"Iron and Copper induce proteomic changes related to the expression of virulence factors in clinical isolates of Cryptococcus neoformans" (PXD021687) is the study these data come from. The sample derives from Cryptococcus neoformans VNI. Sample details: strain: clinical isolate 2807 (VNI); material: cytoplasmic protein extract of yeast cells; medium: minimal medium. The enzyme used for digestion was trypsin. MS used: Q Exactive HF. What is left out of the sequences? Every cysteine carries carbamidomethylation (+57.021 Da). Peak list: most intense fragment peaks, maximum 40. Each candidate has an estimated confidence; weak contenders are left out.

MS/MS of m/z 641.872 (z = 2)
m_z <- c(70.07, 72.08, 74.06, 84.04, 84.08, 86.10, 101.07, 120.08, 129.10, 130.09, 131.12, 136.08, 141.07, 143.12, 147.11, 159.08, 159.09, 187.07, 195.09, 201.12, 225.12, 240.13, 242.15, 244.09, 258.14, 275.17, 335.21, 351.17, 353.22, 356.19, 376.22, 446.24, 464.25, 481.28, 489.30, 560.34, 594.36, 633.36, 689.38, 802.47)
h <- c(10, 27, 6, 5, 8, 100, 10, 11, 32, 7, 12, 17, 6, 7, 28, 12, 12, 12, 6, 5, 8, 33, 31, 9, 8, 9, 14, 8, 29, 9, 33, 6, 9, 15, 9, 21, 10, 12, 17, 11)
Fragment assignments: [(147.11, "y(1)"), (275.17, "y(2)"), (376.22, "y(3)"), (489.30, "y(4)"), (560.34, "y(5)"), (689.38, "y(6)"), (802.47, "y(7)"), (240.13, "b(2)"), (353.22, "b(3)"), (481.28, "b(4)"), (594.36, "b(5)"), (129.10, "y(1)-H2O"), (130.09, "y(1)-NH3"), (258.14, "y(2)-NH3"), (335.21, "b(3)-H2O"), (464.25, "b(4)-NH3"), (84.04, "a(1)"), (633.36, "parent-NH3²⁺"), (242.15, "internal LQ"), (74.06, "imm. T"), (84.08, "imm. K-NH3"), (86.10, "imm. L/I"), (101.07, "imm. Q")]
Putative peptide: [Gln->pyro-Glu]-QKLQLEAITQK - firm, 99%
PTMs: cyclisation to pyroglutamate on the N-terminus
Calculated monoisotopic mass: 1281.7293 Da
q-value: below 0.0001
Neutral mass: 1281.729 Da
Stretches of unproven order: Q1-K2